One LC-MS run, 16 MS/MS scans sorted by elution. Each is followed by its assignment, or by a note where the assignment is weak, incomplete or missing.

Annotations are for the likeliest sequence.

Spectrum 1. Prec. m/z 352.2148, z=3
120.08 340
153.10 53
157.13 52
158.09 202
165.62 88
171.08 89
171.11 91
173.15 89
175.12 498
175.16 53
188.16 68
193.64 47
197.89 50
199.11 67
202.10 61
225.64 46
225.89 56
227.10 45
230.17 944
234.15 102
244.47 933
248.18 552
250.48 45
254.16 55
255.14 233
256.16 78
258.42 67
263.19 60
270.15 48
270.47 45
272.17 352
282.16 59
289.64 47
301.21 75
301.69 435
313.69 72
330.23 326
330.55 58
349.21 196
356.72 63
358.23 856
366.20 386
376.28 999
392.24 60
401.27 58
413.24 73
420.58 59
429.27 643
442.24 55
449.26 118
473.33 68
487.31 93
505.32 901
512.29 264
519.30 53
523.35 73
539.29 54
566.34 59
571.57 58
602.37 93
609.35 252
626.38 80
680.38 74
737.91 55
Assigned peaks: 175.12 y1, 272.17 y2, 626.38 y5, 313.69 y5 2+, 349.21 y6 2+, 358.23 b1, 429.27 b2, 392.24 b5 2+, 158.09 y1-NH3, 254.16 y2-H2O, 255.14 y2-NH3, 512.29 y4-NH3, 256.16 y4-H2O 2+, 680.38 y6-NH3, 330.23 a1, 401.27 a2, 230.17 intact tag
Plausible peptides:
1) [+229.1629]-QAPTRPR (confidence 0.55)
2) none of these (confidence 0.45)

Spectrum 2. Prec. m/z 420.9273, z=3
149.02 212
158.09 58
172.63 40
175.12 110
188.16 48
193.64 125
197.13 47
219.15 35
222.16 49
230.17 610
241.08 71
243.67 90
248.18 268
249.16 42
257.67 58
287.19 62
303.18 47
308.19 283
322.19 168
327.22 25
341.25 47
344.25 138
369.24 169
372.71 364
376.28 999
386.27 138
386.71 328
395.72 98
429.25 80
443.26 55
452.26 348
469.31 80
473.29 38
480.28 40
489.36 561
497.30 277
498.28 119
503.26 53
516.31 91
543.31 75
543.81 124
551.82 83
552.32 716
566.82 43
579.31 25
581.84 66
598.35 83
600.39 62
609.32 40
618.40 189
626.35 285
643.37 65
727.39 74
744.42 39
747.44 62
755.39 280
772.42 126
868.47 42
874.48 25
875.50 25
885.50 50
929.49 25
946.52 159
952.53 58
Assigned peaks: 376.28 y1, 489.36 y2, 618.40 y3, 287.19 b1, 643.37 b4, 322.19 b4 2+, 772.42 b5, 386.71 b5 2+, 885.50 b6, 443.26 b6 2+, 600.39 y3-H2O, 626.35 b4-NH3, 755.39 b5-NH3, 868.47 b6-NH3, 744.42 a5, 230.17 intact tag
Plausible peptides:
1) [+229.1629]-GREAELK[+229.1629] (confidence 0.40)
2) [+229.1629]-GRAEELK[+229.1629] (confidence 0.10)
3) none of these (confidence 0.50)
The order of two neighbouring residues is in doubt.

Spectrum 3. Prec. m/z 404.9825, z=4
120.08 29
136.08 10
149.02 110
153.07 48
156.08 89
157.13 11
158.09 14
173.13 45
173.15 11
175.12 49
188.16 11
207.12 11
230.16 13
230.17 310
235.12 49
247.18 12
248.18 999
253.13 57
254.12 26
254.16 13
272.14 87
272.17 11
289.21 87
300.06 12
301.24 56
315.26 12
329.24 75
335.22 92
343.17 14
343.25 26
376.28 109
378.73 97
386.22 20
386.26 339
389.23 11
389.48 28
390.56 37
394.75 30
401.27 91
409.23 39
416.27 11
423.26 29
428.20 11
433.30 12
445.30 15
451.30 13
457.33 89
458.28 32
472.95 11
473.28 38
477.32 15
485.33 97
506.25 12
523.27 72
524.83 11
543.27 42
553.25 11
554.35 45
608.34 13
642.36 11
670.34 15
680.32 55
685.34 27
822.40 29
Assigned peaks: no assignments
Plausible peptides: no confident match

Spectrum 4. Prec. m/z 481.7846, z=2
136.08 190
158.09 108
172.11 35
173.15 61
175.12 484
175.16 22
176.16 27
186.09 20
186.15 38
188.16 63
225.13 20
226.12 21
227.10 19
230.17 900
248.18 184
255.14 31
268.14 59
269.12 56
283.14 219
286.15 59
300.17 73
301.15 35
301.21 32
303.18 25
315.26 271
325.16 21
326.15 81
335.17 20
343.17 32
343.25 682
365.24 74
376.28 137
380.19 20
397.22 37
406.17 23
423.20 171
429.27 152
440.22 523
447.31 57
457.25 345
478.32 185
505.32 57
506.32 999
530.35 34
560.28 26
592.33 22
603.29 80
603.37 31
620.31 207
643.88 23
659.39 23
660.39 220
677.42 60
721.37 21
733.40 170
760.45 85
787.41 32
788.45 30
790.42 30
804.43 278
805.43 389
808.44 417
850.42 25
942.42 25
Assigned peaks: no assignments
Plausible peptides: unknown

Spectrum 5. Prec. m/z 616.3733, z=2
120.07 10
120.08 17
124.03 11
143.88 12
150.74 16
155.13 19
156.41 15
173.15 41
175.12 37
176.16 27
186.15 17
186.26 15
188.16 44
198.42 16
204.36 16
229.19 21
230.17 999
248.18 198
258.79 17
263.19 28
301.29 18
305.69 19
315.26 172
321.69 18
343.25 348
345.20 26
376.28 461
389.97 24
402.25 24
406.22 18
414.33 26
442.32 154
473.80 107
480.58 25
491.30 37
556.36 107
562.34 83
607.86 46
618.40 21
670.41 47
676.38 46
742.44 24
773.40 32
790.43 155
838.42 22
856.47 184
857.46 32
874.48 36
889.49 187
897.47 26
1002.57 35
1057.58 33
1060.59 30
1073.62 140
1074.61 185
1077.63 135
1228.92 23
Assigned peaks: 376.28 y1, 491.30 y2, 562.34 y3, 676.38 y4, 790.43 y5, 889.49 y6, 343.25 b1, 442.32 b2, 556.36 b3, 670.41 b4, 856.47 b6, 773.40 y5-NH3, 315.26 a1, 414.33 a2, 607.86 parent-NH3 2+, 230.17 intact tag
Plausible peptides:
1) [+229.1629]-LVNNADK[+229.1629] (confidence 0.70)
2) [+229.1629]-LVNNGEK[+229.1629] (confidence 0.20)
More than one peptide fits the precursor and some of the fragments.

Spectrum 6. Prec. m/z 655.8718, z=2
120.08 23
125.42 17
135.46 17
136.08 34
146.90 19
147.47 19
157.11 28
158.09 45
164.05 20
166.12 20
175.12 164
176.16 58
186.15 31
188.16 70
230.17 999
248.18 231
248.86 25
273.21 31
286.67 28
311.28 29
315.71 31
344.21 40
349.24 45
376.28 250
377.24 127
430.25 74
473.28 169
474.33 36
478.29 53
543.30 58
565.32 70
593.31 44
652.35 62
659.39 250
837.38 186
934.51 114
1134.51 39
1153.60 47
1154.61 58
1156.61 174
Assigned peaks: 376.28 y1, 659.39 y4, 934.51 y7, 377.24 b1, 478.29 b2, 565.32 b3, 652.35 b4, 349.24 a1, 120.08 immonium F, 230.17 intact tag
Plausible peptides:
1) [+229.1629]-FTSSPGEK[+229.1629] (confidence 0.60)
2) none of these (confidence 0.40)

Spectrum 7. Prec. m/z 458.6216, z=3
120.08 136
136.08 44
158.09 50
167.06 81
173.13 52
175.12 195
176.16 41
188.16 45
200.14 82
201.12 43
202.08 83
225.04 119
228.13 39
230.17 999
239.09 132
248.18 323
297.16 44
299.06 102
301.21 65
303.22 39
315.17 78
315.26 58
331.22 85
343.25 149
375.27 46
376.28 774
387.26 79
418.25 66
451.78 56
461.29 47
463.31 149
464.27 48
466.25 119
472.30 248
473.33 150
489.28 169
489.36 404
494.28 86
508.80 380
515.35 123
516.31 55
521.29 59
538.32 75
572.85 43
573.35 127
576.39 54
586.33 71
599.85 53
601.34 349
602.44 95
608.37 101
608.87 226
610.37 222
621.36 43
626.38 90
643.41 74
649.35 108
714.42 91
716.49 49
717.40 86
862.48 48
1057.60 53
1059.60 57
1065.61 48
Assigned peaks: 376.28 y1, 387.26 y4 2+, 451.78 y5 2+, 516.31 y6 2+, 343.25 b1, 472.30 b2, 601.34 b3, 714.42 b4, 515.35 y2-NH3, 643.41 y3-NH3, 315.26 a1, 573.35 a3, 230.17 intact tag
Plausible peptides:
1) [+229.1629]-LEELQRK[+229.1629] (confidence 0.50)
2) [+229.1629]-IEELQRK[+229.1629] (confidence 0.30)
3) [+229.1629]-LEEQRLK[+229.1629] (confidence 0.05)
4) none of these (confidence 0.15)

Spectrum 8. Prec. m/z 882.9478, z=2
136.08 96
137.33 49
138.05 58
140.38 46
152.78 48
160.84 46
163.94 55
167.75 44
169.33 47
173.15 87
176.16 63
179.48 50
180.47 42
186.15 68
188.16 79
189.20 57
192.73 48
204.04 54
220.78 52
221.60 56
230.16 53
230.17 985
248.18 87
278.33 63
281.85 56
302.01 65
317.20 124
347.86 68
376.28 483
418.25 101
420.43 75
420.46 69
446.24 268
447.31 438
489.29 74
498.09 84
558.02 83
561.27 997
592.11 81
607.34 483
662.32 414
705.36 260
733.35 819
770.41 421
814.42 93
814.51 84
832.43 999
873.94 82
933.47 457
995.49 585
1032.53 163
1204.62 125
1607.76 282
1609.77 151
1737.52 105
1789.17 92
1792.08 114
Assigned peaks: no assignments
Plausible peptides: unassigned

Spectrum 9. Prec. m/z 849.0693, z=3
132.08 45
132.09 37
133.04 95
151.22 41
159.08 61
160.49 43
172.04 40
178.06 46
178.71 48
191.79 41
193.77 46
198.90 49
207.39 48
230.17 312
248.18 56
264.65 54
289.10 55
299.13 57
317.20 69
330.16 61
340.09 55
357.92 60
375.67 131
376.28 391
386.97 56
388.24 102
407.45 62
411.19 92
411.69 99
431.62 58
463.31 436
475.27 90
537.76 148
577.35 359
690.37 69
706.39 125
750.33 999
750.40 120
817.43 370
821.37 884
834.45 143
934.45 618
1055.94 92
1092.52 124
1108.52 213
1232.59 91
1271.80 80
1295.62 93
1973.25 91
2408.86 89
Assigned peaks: no assignments
Plausible peptides: no confident match

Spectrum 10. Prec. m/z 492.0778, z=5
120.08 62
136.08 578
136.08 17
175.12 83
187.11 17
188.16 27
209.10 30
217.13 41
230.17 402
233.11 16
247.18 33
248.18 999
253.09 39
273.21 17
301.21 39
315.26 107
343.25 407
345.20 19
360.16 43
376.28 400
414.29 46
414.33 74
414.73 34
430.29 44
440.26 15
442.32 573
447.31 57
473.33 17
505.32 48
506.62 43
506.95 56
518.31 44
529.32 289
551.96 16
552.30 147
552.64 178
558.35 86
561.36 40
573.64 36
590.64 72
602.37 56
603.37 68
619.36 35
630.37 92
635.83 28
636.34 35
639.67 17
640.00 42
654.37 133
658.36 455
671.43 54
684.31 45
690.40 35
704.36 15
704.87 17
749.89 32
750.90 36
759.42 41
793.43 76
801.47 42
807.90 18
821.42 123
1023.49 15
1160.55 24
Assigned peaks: no assignments
Plausible peptides: none found

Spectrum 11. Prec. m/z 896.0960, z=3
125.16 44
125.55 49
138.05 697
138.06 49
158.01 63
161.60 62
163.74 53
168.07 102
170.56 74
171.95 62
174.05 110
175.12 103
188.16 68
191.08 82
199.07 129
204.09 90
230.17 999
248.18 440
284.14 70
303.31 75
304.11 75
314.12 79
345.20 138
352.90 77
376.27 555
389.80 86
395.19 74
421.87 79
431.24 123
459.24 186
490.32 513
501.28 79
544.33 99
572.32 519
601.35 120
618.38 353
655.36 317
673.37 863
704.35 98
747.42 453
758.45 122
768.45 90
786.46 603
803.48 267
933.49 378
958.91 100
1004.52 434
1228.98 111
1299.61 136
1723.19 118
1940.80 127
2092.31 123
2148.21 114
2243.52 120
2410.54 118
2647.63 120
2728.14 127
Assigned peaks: no assignments
Plausible peptides: not identified

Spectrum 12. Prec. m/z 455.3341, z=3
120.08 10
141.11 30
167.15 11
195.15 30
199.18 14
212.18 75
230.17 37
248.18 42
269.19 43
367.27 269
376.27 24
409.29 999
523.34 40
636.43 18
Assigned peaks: no assignments
Plausible peptides: unknown

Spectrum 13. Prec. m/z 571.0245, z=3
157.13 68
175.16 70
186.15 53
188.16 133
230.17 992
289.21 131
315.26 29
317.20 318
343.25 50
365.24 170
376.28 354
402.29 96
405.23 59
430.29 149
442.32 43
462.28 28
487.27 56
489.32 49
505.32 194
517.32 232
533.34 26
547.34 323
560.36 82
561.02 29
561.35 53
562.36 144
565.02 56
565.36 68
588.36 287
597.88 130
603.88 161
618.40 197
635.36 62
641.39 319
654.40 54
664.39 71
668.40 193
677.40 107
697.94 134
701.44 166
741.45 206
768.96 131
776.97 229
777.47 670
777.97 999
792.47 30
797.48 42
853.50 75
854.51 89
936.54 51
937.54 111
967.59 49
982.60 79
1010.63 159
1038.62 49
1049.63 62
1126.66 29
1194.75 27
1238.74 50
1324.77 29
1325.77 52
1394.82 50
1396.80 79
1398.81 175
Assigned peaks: no assignments
Plausible peptides: unidentified

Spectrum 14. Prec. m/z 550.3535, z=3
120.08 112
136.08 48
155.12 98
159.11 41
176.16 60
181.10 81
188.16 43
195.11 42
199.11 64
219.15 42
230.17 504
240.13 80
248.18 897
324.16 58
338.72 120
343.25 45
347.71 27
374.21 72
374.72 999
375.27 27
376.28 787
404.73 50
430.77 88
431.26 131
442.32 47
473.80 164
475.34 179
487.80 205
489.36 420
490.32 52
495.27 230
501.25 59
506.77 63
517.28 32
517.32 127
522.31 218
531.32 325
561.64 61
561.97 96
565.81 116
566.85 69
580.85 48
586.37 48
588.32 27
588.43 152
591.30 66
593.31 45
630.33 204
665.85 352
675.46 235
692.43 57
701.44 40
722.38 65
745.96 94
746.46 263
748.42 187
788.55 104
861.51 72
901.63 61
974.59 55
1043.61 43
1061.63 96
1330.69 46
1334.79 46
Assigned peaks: 376.28 y1, 489.36 y2, 588.43 y3, 675.46 y4, 788.55 y5, 861.51 b3, 431.26 b3 2+, 974.59 b4, 487.80 b4 2+, 1061.63 b5, 531.32 b5 2+, 580.85 b6 2+, 1043.61 b5-H2O, 522.31 b5-H2O 2+, 230.17 intact tag
Plausible peptides:
1) [+229.1629]-NK[+229.1629]C[+57.0215]LSVLK[+229.1629] (confidence 0.55)
2) none of these (confidence 0.45)

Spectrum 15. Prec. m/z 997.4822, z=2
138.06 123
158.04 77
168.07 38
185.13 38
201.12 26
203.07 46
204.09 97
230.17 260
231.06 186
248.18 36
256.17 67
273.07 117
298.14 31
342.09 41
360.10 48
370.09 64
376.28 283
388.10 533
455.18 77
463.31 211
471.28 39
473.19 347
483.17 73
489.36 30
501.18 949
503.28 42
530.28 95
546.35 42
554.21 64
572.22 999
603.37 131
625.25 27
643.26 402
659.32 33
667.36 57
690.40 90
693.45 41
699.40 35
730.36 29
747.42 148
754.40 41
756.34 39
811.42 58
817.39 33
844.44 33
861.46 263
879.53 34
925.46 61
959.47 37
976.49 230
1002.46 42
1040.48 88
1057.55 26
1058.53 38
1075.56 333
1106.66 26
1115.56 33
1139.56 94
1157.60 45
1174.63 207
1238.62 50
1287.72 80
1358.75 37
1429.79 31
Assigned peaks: no assignments
Plausible peptides: not identified
A peptide near this m/z would explain some peaks: [+229.1629]-GQDEASAGGIWGFIK[+229.1629], charge 2, m/z 997.54; its peaks: 376.28 y1, 489.36 y2, 530.28 b3, 659.32 b4, 693.45 y4, 730.36 b5, 817.39 b6, 879.53 y5, 1106.66 y8, 1115.56 b10

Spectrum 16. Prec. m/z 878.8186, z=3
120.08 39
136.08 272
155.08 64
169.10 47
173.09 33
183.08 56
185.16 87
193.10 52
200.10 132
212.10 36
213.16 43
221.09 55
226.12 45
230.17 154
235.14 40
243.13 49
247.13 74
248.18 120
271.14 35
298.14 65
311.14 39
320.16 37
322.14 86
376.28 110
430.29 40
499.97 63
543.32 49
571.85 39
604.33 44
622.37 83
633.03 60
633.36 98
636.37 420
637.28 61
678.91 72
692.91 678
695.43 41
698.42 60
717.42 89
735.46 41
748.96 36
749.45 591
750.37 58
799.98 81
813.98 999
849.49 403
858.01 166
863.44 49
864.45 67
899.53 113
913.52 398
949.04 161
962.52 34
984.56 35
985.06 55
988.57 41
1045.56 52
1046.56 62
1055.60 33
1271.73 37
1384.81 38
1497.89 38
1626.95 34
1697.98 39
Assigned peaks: no assignments
Plausible peptides: none found

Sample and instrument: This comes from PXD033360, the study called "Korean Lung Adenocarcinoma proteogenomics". The sample was taken from Homo sapiens. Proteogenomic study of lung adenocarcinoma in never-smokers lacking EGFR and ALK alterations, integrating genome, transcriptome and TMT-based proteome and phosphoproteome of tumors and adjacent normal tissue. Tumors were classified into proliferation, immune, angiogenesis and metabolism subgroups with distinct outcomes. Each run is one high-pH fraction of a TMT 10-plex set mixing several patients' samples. Experimental condition: material: lung tissue; clinical group: never-smoker lung adenocarcinoma without EGFR or ALK alteration; extract: tryptic peptides, high-pH reversed-phase fraction, global proteome; fraction: 5. Digestion protease: trypsin. Instrument: Q Exactive; fragmentation: HCD.